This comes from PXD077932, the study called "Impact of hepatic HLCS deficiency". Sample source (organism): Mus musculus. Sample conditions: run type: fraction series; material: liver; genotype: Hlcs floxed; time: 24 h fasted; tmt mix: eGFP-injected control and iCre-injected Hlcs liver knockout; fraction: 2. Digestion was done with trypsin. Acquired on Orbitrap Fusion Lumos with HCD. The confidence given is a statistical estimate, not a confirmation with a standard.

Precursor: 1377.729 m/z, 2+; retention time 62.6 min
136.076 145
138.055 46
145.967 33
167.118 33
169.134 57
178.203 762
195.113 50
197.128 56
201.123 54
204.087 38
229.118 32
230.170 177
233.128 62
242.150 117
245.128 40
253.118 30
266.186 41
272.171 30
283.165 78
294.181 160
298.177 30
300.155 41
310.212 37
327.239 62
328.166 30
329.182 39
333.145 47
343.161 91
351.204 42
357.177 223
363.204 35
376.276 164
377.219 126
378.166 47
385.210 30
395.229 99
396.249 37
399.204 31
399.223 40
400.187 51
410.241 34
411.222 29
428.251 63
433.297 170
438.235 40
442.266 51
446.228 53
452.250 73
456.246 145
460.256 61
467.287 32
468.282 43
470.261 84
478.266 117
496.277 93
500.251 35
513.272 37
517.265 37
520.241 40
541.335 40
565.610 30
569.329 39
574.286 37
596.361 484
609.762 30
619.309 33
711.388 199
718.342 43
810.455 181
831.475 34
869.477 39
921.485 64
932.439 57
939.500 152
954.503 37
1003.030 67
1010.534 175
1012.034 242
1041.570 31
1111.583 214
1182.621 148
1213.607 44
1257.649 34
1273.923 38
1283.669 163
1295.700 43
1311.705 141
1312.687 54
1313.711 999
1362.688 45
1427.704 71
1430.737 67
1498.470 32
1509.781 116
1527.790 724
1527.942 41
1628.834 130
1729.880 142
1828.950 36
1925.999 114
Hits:
* VDIAGIYPPVTTPFTATAEVDYGK[+229.1629] 99%
PTMs: a TMT 6/10/11-plex tag on K24 | Bond coverage: 20 of 23 | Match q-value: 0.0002 | Taxon: Mus musculus | Observed mass: 2753.443 Da
Ions assigned: y1 at 376.276; y2 at 433.297; y3 at 596.361; y4 at 711.388; y5 at 810.455; y6 at 939.500; y7 at 1010.534; y8 at 1111.583; y9 at 1182.621; y10 at 1283.669; y11 at 1430.737; y12 at 1527.790; y13 at 1628.834; y14 at 1729.880; y15 at 1828.950; y16 at 1925.999; y17++ at 1012.034; b4 at 399.223; b5 at 456.246; b6 at 569.329; y6-H2O at 921.485; y12-H2O at 1509.781; y16-H2O++ at 954.503; y17-H2O++ at 1003.030; b5-H2O at 438.235; a5 at 428.251; a6 at 541.335; PP-CO internal at 167.118; PV-CO internal at 169.134; PP internal at 195.113; PV internal at 197.128; VT internal at 201.123; DI internal at 229.118; IAG internal at 242.150; PF internal at 245.128; PPV internal at 294.181; PVT internal at 298.177; DIA internal at 300.155; DIAG internal at 357.177; VDY internal at 378.166; PPVT internal at 395.229; PPVTT internal at 496.277; imm(Y) at 136.076; intact tag at 230.170